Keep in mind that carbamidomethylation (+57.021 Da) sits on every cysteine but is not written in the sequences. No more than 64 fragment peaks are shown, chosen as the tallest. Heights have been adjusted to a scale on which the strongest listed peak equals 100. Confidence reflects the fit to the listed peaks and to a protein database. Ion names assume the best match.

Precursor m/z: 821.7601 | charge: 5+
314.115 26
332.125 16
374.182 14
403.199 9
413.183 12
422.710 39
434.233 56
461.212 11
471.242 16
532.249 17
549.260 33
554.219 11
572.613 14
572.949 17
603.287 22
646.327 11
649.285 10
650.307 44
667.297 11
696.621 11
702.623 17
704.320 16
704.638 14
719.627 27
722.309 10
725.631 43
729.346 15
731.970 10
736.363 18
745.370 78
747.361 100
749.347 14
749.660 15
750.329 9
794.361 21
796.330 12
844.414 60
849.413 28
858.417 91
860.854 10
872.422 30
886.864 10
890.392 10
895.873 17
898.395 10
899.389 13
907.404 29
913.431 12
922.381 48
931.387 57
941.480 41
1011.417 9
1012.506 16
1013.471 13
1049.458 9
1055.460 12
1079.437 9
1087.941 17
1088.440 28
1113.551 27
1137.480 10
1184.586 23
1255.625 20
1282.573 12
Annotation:
747.361 → y(7)
858.417 → y(17)-H3PO4^2+
745.370 → y(15)-H3PO4^2+
844.414 → y(8)
931.387 → b(17)^2+
434.233 → y(4)
922.381 → b(17)-H2O^2+
650.307 → y(6)
422.710 → y(8)^2+
549.260 → y(5)
907.404 → y(17)^2+
1088.440 → b(20)-NH3^2+
1113.551 → y(11)-H3PO4
314.115 → PM(ox)S-H2O internal
1184.586 → y(12)-H3PO4
603.287 → PEPHAA internal
794.361 → y(15)^2+
1255.625 → y(13)-H3PO4
702.623 → b(19)^3+
1087.941 → b(20)-H2O^2+
532.249 → PEPHA internal
895.873 → b(16)^2+
332.125 → PM(ox)S internal
1012.506 → y(10)-H3PO4
729.346 → y(7)-H2O
374.182 → y(7)^2+
796.330 → b(7)-H2O
913.431 → y(9)-H3PO4
1282.573 → y(12)
667.297 → b(6)
554.219 → b(5)
461.212 → PEPH internal
898.395 → y(17)-H2O^2+
1137.480 → b(21)-H2O^2+
886.864 → b(16)-H2O^2+
649.285 → b(6)-H2O
1011.417 → y(9)
ID: EETGHLM(ox)QAEDTSHHAAPM(ox)SVPEPHAATVS(ph)PPTDGTTR [0.90]
Elemental formula: C166H259N50O66PS2; Theoretical neutral mass: 4103.7627 Da; Bonds covered: 14 of 37

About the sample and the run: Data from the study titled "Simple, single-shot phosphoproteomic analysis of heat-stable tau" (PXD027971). Species in the dataset: Macaca mulatta and Rattus norvegicus. Proteolysis: trypsin. Instrument used: Q Exactive.